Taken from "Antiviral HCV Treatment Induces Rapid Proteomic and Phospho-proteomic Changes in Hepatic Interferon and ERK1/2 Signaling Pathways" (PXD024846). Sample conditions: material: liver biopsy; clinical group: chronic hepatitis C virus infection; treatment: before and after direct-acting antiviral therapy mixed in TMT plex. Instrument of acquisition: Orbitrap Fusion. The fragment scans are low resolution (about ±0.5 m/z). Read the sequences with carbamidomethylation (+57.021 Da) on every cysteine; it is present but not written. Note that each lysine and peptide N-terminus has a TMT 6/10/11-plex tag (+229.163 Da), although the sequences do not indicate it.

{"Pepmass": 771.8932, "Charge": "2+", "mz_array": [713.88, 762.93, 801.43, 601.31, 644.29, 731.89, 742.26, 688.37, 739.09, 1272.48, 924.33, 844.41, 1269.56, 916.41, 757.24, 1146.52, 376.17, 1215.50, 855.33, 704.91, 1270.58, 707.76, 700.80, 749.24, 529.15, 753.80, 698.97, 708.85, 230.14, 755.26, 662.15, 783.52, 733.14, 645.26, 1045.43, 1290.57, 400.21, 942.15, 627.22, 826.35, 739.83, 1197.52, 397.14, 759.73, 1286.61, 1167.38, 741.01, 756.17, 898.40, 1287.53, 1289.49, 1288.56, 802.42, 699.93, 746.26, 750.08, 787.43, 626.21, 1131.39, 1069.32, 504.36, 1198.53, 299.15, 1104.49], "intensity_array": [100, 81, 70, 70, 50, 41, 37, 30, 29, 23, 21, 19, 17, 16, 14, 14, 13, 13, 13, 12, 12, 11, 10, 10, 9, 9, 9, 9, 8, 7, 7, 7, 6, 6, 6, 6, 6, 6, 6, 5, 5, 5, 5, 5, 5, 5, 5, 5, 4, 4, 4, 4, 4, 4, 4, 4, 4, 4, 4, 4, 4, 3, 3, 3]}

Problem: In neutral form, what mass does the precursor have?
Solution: 1541.772 Da, found by subtracting 1.00728 from the m/z and multiplying the difference by 2.

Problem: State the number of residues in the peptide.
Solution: Residue count: 9.

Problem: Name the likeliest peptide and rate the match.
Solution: S[+79.9663]TEDLSPQK, near certain, 98%

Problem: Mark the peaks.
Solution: 376.17 (y1); 504.36 (y2); 601.31 (y3); 688.37 (y4); 801.43 (y5); 916.41 (y6); 1045.43 (y7); 1146.52 (y8); 397.14 (b1); 627.22 (b3); 742.26 (b4); 855.33 (b5); 1167.38 (b8); 783.52 (y5-18); 898.40 (y6-18); 400.21 (b2-98); 529.15 (b3-98); 644.29 (b4-98); 757.24 (b5-98); 844.41 (b6-98); 924.33 (b6-18); 762.93 (precursor-18^2); 645.26 (b4-98 iso1); 802.42 (y5 iso1)

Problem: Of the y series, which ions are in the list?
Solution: y1, y2, y3, y4, y5, y6, y7 and y8.

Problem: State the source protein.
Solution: Erbin (ERBIN, Q96RT1), residues 852 to 860.

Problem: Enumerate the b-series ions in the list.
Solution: b1, b3, b4, b5 and b8.

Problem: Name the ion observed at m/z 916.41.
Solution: m/z 916.41 represents y6, namely the last 6 residues (DLSPQK), charge 1+.